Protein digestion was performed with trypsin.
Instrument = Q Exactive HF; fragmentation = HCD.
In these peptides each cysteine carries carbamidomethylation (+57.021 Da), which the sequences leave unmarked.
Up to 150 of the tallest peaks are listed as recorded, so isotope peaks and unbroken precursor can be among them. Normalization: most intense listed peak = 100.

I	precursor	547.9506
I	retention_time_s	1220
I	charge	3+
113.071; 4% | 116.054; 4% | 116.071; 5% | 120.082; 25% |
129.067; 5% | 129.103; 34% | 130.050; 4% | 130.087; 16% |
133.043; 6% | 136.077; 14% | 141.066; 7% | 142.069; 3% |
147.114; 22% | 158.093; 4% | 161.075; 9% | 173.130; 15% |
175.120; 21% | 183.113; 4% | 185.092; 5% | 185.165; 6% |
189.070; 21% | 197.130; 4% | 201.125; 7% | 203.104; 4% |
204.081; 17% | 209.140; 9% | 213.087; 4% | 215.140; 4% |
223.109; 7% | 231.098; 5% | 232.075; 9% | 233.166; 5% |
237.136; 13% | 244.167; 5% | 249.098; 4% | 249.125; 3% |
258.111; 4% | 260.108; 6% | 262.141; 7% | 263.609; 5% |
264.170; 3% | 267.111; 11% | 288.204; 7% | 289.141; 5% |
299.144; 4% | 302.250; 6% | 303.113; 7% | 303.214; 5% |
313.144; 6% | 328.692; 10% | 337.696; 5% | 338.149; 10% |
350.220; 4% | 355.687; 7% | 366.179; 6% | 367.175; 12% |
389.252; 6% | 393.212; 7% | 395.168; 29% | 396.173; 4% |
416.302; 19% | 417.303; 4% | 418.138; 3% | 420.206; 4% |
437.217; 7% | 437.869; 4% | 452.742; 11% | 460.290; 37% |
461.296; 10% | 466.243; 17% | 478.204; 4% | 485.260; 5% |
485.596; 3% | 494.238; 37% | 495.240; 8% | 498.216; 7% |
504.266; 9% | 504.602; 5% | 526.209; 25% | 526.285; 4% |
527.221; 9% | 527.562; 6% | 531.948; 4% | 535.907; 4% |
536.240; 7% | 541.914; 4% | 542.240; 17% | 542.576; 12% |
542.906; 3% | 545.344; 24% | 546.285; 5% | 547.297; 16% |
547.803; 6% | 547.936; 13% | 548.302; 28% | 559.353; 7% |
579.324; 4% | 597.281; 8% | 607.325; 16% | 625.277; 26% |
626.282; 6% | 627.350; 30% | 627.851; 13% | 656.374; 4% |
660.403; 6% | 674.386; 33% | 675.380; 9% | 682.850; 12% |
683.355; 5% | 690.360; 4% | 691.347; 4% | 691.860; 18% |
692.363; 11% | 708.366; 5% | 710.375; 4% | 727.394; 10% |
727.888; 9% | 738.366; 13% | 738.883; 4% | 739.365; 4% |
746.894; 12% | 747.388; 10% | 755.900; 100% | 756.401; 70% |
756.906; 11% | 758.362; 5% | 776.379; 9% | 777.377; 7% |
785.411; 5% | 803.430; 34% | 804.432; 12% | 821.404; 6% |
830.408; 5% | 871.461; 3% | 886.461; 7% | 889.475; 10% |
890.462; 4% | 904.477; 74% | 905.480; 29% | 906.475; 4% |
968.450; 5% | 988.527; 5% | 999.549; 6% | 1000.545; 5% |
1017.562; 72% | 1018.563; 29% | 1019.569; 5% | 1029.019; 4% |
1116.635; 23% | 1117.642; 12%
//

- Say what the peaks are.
  147.114 -> y1; 303.214 -> y2; 416.302 -> y3; 545.344 -> y4; 674.386 -> y5; 337.696 -> y5^2; 803.430 -> y6; 904.477 -> y7; 452.742 -> y7^2; 1017.562 -> y8; 1116.635 -> y9; 627.350 -> y10^2; 727.394 -> y12^2; 485.260 -> y12^3; 755.900 -> y13^2; 504.266 -> y13^3; 189.070 -> b2; 260.108 -> b3; 526.209 -> b5; 263.609 -> b5^2; 625.277 -> b6; 313.144 -> b6^2; 738.366 -> b7; 420.206 -> b8^2; 968.450 -> b9; 129.103 -> y1-H2O; 130.087 -> y1-NH3; 264.170 -> y4-H2O^2; 656.374 -> y5-H2O; 328.692 -> y5-H2O^2; 785.411 -> y6-H2O; 393.212 -> y6-H2O^2; 886.461 -> y7-H2O; 999.549 -> y8-H2O; 746.894 -> y13-H2O^2; 821.404 -> b8-H2O; 161.075 -> a2; 498.216 -> a5; 597.281 -> a6; 129.067 -> int GA; 197.130 -> int IT-H2O; 203.104 -> int TE-CO; 209.140 -> int HV-CO; 213.087 -> int TE-H2O; 215.140 -> int IT; 231.098 -> int TE; 237.136 -> int HV; 249.098 -> int EH-H2O; 258.111 -> int GAE; 267.111 -> int EH; 338.149 -> int AEH; 350.220 -> int HVI; 366.179 -> int EHV; 395.168 -> int GAEH; 437.217 -> int AEHV; 396.173 -> int GAEH M+1; 417.303 -> y3 M+1; 485.596 -> y12^3 M+1; 504.602 -> y13^3 M+1; 626.282 -> b6 M+1; 627.851 -> y10^2 M+1; 739.365 -> b7 M+1; 756.401 -> y13^2 M+1; 756.906 -> y13^2 M+2; 804.432 -> y6 M+1; 905.480 -> y7 M+1; 906.475 -> y7 M+2; 1000.545 -> y8-H2O M+1; 1018.563 -> y8 M+1; 1019.569 -> y8 M+2; 1117.642 -> y9 M+1

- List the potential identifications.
  1. MGAEHVITEEELRK (0.99)